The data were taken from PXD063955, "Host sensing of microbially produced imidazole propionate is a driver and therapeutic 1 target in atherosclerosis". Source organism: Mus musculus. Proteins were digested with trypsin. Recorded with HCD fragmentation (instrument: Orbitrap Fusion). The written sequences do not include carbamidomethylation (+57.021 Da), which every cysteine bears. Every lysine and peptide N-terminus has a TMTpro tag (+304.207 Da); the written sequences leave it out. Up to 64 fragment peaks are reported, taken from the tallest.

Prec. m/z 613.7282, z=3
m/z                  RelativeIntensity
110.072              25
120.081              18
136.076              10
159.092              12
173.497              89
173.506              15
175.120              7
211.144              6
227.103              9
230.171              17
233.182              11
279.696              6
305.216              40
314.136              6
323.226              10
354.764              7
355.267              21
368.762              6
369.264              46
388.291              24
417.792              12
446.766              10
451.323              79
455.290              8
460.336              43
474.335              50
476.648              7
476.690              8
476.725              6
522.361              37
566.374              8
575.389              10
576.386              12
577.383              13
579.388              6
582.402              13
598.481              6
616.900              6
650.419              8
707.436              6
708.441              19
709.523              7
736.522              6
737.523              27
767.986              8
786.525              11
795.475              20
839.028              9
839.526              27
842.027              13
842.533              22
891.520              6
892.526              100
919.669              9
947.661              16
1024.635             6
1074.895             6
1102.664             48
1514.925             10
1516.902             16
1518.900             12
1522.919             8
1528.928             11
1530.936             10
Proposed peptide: KPIPSWAK - almost certain
Calculated mass: 1838.1600 Da; Error: +1.5 ppm; Matched intensity: 47%; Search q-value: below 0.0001; Source protein: Inner centromere protein (Incenp, Q9WU62); Order taken from the database: none
Identified fragments: 451.323 is y1, 522.361 is y2, 708.441 is y3, 795.475 is y4, 892.526 is y5, 446.766 is y5(2+), 1102.664 is y7, 737.523 is b1, 369.264 is b1(2+), 417.792 is b2(2+), 947.661 is b3, 474.335 is b3(2+), 566.374 is b5(2+), 709.523 is a1, 919.669 is a3, 211.144 is int. PI, 159.092 is immonium W, 305.216 is tag ion